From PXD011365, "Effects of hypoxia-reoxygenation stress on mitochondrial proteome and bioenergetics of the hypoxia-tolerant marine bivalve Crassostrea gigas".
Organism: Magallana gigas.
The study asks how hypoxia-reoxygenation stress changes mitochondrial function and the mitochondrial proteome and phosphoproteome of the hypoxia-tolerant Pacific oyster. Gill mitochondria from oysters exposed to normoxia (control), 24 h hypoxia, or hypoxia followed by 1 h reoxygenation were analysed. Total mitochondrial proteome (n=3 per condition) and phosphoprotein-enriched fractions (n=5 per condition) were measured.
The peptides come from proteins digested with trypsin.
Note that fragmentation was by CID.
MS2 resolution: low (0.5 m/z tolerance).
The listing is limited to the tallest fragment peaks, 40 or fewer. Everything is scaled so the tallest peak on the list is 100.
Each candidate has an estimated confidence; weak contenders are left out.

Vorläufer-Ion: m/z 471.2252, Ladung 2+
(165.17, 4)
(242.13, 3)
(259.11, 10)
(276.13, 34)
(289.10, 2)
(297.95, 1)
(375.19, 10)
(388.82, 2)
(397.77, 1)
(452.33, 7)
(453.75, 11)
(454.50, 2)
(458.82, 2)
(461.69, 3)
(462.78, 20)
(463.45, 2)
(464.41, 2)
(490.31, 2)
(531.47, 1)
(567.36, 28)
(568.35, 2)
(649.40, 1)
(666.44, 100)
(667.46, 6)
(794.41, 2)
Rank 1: FQVDYNR
Estimated probability: 0.99
Modified residues: none | Theoretical neutral mass: 940.4403 Da | Precursor mass error: -4.7 ppm | Bond coverage: 3 of 6 | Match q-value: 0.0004 | Order not shown by the fragments: F1-Q2, Y5-R7
Labelled peaks:
452.33  y3
567.36  y4
666.44  y5
276.13  b2
375.19  b3
490.31  b4
388.82  y6-H2O 2+
259.11  b2-NH3
568.35  y4 M+1
667.46  y5 M+1